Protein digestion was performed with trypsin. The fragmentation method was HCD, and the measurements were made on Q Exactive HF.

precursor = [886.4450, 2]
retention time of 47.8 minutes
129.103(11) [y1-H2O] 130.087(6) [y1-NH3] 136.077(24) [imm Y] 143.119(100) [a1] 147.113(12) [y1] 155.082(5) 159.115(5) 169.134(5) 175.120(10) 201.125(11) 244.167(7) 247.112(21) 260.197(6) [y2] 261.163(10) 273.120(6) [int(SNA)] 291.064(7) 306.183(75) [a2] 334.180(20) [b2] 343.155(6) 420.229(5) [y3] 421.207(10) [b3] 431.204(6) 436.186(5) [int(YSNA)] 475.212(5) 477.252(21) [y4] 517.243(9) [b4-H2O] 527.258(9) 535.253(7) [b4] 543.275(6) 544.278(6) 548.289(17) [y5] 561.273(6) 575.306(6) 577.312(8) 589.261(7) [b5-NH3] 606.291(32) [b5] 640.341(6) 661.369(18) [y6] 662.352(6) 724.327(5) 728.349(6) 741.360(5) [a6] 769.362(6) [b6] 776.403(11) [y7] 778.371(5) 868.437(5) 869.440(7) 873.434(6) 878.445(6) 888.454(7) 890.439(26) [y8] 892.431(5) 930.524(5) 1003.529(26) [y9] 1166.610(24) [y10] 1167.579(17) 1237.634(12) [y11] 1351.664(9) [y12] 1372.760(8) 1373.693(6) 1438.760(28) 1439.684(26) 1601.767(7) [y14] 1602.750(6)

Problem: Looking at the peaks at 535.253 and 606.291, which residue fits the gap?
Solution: The gap equals 71.038 and corresponds to alanine (A), which has a residue mass of 71.037.

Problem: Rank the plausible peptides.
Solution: (cam)-LYSNAYLNDLAGC(cam)IK - strong, 85%

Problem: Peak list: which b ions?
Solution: b2, b3, b4, b5 and b6.

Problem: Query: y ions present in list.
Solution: y1, y2, y3, y4, y5, y6, y7, y8, y9, y10, y11, y12 and y14.

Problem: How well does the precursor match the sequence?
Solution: The expected m/z is 886.4378, making the error +8.1 ppm.